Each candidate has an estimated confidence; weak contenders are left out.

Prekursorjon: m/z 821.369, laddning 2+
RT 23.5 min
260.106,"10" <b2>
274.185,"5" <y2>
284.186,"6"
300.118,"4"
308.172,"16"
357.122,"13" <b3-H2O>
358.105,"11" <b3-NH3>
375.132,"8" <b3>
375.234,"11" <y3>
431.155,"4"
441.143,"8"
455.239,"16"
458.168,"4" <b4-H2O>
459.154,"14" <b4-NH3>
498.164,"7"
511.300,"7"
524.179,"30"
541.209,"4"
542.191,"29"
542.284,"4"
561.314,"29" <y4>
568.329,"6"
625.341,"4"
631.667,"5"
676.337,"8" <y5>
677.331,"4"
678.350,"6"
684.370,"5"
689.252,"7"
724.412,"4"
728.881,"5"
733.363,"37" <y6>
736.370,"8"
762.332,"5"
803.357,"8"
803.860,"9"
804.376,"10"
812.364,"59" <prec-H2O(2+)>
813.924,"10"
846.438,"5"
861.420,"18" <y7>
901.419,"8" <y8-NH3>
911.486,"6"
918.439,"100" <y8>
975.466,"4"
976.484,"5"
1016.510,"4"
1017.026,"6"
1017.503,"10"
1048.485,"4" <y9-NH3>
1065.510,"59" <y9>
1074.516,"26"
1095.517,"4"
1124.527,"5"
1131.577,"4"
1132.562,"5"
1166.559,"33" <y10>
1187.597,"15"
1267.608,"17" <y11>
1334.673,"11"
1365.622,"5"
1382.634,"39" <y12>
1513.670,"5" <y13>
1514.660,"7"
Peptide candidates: {"QMDTTFGQGDWTVR": "99%"}
PTMs: none | Molecular formula: C70H104N20O24S | Monoisotopic mass: 1640.7253 Da | Cleavages seen: 12 of 13 | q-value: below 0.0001 | Measured neutral mass: 1640.723 Da | Residues the ladder does not order: V13-R14

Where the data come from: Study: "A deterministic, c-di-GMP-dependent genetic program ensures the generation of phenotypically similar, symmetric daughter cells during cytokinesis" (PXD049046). Sampled organism(s): Myxococcus xanthus. Digestion protease: trypsin. Note that the data were acquired on Orbitrap Exploris 480 with HCD fragmentation.